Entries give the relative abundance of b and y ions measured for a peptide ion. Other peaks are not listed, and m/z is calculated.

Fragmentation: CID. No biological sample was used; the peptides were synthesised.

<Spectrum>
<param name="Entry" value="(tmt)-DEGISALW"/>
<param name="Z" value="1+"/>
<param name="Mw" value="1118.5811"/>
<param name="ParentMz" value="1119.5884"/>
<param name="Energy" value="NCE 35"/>
<mz_array>345.197 474.240 531.261 644.345 731.377 775.398 802.414 915.498</mz_array>
<intensity_array>90 170 230 390 440 10 890 1000</intensity_array>
<ann>"b1" "b2" "b3" "b4" "b5" "y7" "b6" "b7"</ann>
</Spectrum>

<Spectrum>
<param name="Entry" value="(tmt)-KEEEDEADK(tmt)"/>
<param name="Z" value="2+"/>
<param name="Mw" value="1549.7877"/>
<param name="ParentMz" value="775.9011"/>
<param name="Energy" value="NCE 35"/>
<mz_array>358.265 376.276 487.308 491.303 495.235 530.753 562.340 588.267 597.272 616.350 691.382 745.393 806.409 860.420 935.452 989.462 1060.500 1064.495 1175.526 1193.537</mz_array>
<intensity_array>20 980 210 140 10 10 240 10 20 170 570 320 140 550 130 170 80 120 1000 110</intensity_array>
<ann>"b1" "y1" "b2" "y2" "b6²⁺" "b7²⁺" "y3" "b8²⁺" "y8²⁺" "b3" "y4" "b4" "y5" "b5" "y6" "b6" "b7" "y7" "b8" "y8"</ann>
</Spectrum>

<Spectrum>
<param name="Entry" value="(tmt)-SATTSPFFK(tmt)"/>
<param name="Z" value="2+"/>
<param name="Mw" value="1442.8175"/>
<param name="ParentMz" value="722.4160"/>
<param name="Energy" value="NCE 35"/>
<mz_array>317.202 376.276 388.239 489.287 523.344 528.800 564.319 590.335 670.413 677.367 767.465 854.497 921.488 955.545 1056.593 1068.556 1127.630</mz_array>
<intensity_array>180 330 200 290 260 30 10 300 60 600 1000 400 200 290 250 220 200</intensity_array>
<ann>"b1" "y1" "b2" "b3" "y2" "y7²⁺" "y8²⁺" "b4" "y3" "b5" "y4" "y5" "b7" "y6" "y7" "b8" "y8"</ann>
</Spectrum>

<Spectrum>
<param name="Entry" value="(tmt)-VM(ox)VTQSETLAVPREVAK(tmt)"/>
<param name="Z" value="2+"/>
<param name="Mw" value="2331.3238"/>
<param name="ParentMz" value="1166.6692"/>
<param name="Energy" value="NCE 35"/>
<mz_array>928.578 1002.553 1020.523 1027.646 1098.683 1121.571 1305.692 1312.815 1404.761 1528.890 1656.948 1757.996</mz_array>
<intensity_array>1000 143 143 286 286 286 286 286 428 286 143 143</intensity_array>
<ann>"y6" "y16²⁺" "b7" "y7" "y8" "b8" "b10" "y10" "b11" "y12" "y13" "y14"</ann>
</Spectrum>

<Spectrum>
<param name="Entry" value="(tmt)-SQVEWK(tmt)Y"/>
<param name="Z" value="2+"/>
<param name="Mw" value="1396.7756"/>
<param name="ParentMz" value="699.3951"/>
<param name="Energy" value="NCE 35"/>
<mz_array>317.202 427.734 445.261 477.268 539.339 541.298 544.329 608.858 673.372 725.418 854.461 859.451 953.529 1081.588</mz_array>
<intensity_array>100 50 220 30 300 30 320 1000 540 410 280 100 170 110</intensity_array>
<ann>"b1" "y4²⁺" "b2" "y5²⁺" "y2" "y6²⁺" "b3" "b6²⁺" "b4" "y3" "y4" "b5" "y5" "y6"</ann>
</Spectrum>

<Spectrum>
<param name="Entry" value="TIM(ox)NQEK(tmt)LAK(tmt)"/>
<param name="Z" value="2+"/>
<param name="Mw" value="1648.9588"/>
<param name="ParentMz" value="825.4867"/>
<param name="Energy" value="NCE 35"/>
<mz_array>376.276 447.313 476.217 523.852 545.792 560.397 587.882 602.334 604.276 637.852 644.903 718.421 733.319 774.963 917.655 1046.697 1090.576 1174.756 1203.661 1274.698 1288.799</mz_array>
<intensity_array>700 400 10 80 30 190 180 60 130 300 440 1000 200 240 390 230 200 90 150 420 60</intensity_array>
<ann>"y1" "y2" "b4" "y5²⁺" "b7²⁺" "y3" "y6²⁺" "b8²⁺" "b5" "b9²⁺" "y7²⁺" "y8²⁺" "b6" "y9²⁺" "y4" "y5" "b7" "y6" "b8" "b9" "y7"</ann>
</Spectrum>

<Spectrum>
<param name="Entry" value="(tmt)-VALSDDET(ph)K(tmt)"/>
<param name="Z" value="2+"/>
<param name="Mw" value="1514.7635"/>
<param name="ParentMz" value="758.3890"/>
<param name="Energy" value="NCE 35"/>
<mz_array>329.239 376.276 400.276 401.183 458.697 502.213 513.360 557.290 558.755 594.273 600.392 686.332 715.419 801.359 830.446 916.386 959.488 1003.418 1116.502 1140.502 1187.539</mz_array>
<intensity_array>239 1000 254 30 30 30 209 90 45 45 179 343 956 284 970 60 254 179 90 90 179</intensity_array>
<ann>"b1" "y1" "b2" "y4²⁺" "y5²⁺" "y6²⁺" "b3" "y2" "y7²⁺" "y8²⁺" "b4" "y3" "b5" "y4" "b6" "y5" "b7" "y6" "y7" "b8" "y8"</ann>
</Spectrum>

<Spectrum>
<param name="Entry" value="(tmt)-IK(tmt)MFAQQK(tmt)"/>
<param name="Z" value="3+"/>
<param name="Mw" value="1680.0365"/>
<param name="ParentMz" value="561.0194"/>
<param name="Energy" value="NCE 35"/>
<mz_array>343.254 350.760 352.219 376.276 416.280 489.814 491.273 504.334 525.333 589.362 632.393 653.391 669.902 703.430 831.553 850.498 978.621 981.539 1049.658 1177.717</mz_array>
<intensity_array>190 333 48 619 667 1000 48 524 762 762 428 619 619 667 48 238 48 143 95 48</intensity_array>
<ann>"b1" "b2²⁺" "y4²⁺" "y1" "b3²⁺" "b4²⁺" "y6²⁺" "y2" "b5²⁺" "b6²⁺" "y3" "b7²⁺" "y7²⁺" "y4" "b3" "y5" "b4" "y6" "b5" "b6"</ann>
</Spectrum>